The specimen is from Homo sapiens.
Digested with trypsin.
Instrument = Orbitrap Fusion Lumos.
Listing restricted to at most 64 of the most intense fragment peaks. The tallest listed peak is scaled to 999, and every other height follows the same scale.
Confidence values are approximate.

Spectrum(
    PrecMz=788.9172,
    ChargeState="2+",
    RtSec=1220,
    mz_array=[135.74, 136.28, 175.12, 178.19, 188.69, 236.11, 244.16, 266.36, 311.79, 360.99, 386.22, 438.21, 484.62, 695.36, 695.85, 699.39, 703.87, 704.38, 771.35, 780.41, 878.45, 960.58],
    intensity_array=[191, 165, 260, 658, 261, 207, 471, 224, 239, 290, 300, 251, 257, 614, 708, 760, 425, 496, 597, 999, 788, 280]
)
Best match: AVPGGQRPDNAKPNR [strong]
PTMs: none
Molecular formula: C65H109N25O21
Monoisotopic mass: 1575.8230 Da
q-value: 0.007
What each peak is: 780.41: prec-NH3++, 878.45: b9, 699.39: y6, 695.36: y13-NH3++, 703.87: y13++, 175.12: y1